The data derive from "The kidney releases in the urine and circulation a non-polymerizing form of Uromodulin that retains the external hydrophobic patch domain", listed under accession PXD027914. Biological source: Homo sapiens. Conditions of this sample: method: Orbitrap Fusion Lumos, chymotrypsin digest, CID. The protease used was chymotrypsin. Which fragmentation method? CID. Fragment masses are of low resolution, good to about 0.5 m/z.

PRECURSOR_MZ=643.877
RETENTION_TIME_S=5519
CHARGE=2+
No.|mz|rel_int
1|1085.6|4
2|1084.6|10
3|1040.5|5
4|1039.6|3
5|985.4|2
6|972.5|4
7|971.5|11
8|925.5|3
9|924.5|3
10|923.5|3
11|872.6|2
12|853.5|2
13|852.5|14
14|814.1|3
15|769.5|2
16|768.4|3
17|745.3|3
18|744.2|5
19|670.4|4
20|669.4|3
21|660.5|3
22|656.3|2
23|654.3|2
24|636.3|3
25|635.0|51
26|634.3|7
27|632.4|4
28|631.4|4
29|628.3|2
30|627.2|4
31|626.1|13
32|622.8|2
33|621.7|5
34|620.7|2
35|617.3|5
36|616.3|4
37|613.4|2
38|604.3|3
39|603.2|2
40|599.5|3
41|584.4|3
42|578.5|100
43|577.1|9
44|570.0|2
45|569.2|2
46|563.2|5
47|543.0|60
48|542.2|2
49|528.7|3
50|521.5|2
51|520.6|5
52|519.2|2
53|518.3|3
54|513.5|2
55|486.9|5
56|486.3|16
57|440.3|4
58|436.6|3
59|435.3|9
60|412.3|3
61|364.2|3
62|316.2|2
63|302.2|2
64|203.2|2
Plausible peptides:
1) HIIAPPDQVIAL	99%
PTMs: none
Molecular formula: C60H99N15O16
Calculated mass: 1285.7394 Da
Bonds covered: 6 of 11
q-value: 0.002
Protein match: Procollagen C-endopeptidase enhancer 1 (PCOLCE, Q15113)
Organism: Homo sapiens
Order not fixed by the main ion series: H1-I3, P5-Q8
Ion assignments:
y2 +AL 203.2
y3 +I 316.2
y8 852.5
y9 +A 923.5
b3 +HII 364.2
b4 +A 435.3
b8 872.6
b9 +V 971.5
b9²⁺ 486.3
b10 +I 1084.6
b10²⁺ 543.0
b11²⁺ +A 578.5
parent-H2O²⁺ 635.0
y8 M+1 853.5
b9 M+1 972.5
b10 M+1 1085.6